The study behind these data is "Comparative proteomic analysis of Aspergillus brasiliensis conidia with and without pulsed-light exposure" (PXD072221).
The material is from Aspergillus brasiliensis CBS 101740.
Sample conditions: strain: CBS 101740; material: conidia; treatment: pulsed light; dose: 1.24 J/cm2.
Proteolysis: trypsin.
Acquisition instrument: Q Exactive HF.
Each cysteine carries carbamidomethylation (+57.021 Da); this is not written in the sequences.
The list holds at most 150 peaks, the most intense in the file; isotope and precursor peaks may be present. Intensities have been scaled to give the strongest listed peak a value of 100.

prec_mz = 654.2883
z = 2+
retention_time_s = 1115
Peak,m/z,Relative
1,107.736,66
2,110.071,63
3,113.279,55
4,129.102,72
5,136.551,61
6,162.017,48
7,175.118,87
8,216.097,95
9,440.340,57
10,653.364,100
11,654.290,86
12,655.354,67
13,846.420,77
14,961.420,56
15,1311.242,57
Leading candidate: TNMDHEEYLR
How sure: 0.90
PTMs: none; Share of listed intensity explained: 44%; Backbone bonds with an ion: 4 of 9; From protein: Glucose-6-phosphate 1-dehydrogenase (ASPBRDRAFT_37954, A0A1L9UVB2); Residues: 48-57; Observed mass: 1306.562 Da
Ions assigned: 110.071: immonium H, 175.118: y1+, 216.097: b2+, 654.290: precursor++, 846.420: y6+, 961.420: y7+